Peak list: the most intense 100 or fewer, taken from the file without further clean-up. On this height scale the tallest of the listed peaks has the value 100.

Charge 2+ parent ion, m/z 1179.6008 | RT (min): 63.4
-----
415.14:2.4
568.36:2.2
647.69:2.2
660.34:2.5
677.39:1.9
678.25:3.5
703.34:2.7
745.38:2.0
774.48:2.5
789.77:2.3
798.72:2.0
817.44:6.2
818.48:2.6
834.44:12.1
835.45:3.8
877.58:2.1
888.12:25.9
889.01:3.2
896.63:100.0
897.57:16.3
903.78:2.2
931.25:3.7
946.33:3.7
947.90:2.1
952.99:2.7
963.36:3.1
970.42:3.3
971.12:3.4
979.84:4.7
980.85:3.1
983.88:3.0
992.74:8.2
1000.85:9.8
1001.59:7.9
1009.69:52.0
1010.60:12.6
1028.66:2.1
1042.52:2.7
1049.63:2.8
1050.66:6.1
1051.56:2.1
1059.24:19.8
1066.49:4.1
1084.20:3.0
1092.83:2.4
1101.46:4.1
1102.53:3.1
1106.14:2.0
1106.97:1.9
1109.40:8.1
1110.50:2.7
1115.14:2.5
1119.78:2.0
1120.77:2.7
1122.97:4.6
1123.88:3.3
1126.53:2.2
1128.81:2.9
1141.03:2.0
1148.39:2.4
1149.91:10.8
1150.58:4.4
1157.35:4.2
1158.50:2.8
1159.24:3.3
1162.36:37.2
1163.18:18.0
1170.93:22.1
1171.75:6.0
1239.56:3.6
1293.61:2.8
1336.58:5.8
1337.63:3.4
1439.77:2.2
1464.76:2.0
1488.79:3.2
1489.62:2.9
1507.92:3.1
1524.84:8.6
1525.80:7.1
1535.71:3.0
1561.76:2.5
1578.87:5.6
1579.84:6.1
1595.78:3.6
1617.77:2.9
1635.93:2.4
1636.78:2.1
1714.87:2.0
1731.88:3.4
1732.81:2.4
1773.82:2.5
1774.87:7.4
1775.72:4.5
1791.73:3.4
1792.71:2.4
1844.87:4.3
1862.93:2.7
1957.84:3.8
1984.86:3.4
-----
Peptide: LKVPEPVNQNIYEMNREER
Certainty: 99%
Chemical formula: C101H164N30O33S
Monoisotopic mass: 2357.1798 Da
Precursor mass error: +3.1 ppm
Observed mass: 2357.187 Da
Order taken from the database: L1-K2, P4-E5, P6-V7, Q9-N10, N15-R19
Annotated peaks: 896.63 [y14(2+)] | 1009.69 [y16(2+)] | 1170.93 [prec-18(2+)] | 1059.24 [y17(2+)] | 834.44 [y6] | 1000.85 [y16-18(2+) or y16-17(2+)] | 1524.84 [b13] | 1109.40 [y8-17] | 1774.87 [y14-17] | 1525.80 [b13 M+1] | 817.44 [y6-17] | 1336.58 [y10-17] | 1775.72 [y14-17 M+1] | 1101.46 [b10-18] | 835.45 [y6 M+1] | 946.33 [y7-17] | 1595.78 [y12] | 1239.56 [y9] | 1337.63 [y10-17 M+1] | 1791.73 [y14] | 1507.92 [b13-17] | 963.36 [y7] | 703.34 [y5] | 1110.50 [y8-17 M+1] | 818.48 [y6-17 M+1] | 1773.82 [y14-18] | 415.14 [y3-18] | 1792.71 [y14 M+1] | 1126.53 [y8] | 877.58 [b8] | 745.38 [b7-18] | 1119.78 [b10]

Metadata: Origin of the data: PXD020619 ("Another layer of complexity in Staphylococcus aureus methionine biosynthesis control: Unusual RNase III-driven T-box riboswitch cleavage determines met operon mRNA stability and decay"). The sample was sourced from Staphylococcus aureus subsp. aureus str. Newman. Conditions of this sample: strain: Newman; material: cells; medium: chemically defined medium without methionine; treatment: methionine addition after methionine deprivation; dose: 10 mM methionine; time: 60 min after methionine addition; method: Orbitrap Elite, label-free. enzyme=trypsin. Fragmentation used: CID. Fragments were measured at unit resolution, so match them within 0.5 m/z.